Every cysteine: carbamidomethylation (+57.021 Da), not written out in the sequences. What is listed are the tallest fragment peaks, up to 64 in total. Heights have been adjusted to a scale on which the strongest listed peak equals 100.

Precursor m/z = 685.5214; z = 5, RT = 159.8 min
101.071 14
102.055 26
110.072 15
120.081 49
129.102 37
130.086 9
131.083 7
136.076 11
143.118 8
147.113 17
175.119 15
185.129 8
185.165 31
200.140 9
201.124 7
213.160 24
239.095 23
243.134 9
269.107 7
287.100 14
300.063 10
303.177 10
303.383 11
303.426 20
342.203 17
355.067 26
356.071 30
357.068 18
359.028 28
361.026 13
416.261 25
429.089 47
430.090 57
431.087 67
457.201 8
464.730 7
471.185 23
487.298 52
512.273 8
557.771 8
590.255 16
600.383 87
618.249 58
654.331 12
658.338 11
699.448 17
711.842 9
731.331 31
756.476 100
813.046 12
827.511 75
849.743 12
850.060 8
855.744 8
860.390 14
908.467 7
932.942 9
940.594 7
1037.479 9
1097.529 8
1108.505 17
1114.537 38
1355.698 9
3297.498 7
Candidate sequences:
1. HMMAFIEQEANEKAEEIDAKAEEEFNIEK (probable, 90%)
Modifications: none; Chemical formula: C147H227N37O53S2; Calculated monoisotopic mass: 3422.5646 Da; Cleavages seen: 11 of 28; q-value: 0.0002; Order taken from the database: H1-M2, M3-A4, Q8-K13, A14-I17, A19-K20, E22-E28
Interpreted peaks:
101.071 14 immonium Q
102.055 26 immonium E
110.072 15 immonium H
120.081 49 immonium F
129.102 37 y1-H2O
130.086 9 y1-NH3
131.083 7 unknown
136.076 11 unknown
143.118 8 unknown
147.113 17 y1
175.119 15 unknown
185.129 8 unknown
185.165 31 unknown
200.140 9 unknown
201.124 7 unknown
213.160 24 unknown
239.095 23 unknown
243.134 9 unknown
269.107 7 b2
287.100 14 unknown
300.063 10 unknown
303.177 10 unknown
303.383 11 unknown
303.426 20 unknown
342.203 17 unknown
355.067 26 unknown
356.071 30 unknown
357.068 18 unknown
359.028 28 unknown
361.026 13 unknown
416.261 25 unknown
429.089 47 unknown
430.090 57 unknown
431.087 67 unknown
457.201 8 unknown
464.730 7 unknown
471.185 23 b4
487.298 52 unknown
512.273 8 unknown
557.771 8 unknown
590.255 16 a5
600.383 87 unknown
618.249 58 b5
654.331 12 y11^2
658.338 11 unknown
699.448 17 unknown
711.842 9 y12^2
731.331 31 b6
756.476 100 unknown
813.046 12 unknown
827.511 75 unknown
849.743 12 unknown
850.060 8 unknown
855.744 8 unknown
860.390 14 b7
908.467 7 unknown
932.942 9 y16^2
940.594 7 unknown
1037.479 9 y8
1097.529 8 unknown
1108.505 17 y9
1114.537 38 unknown
1355.698 9 unknown
3297.498 7 unknown
Probably mixed in: VIESTQGLGNDLAGVLALQR/3 at m/z 685.38, with y1 at 175.12, b2 at 213.16, y2 at 303.18, b3 at 342.20, y3 at 416.26, y4 at 487.30, y5 at 600.38, b6 at 658.34, y6 at 699.45, y7 at 756.48, y8 at 827.51, y9 at 940.59, b11 at 1114.54

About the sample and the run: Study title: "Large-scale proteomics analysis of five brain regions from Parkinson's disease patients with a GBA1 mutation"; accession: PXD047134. Species sampled: Homo sapiens. The sample: material: brain tissue; clinical group: idiopathic Parkinson's disease. For digestion, trypsin was used. Spectra were recorded on Q Exactive HF using HCD fragmentation.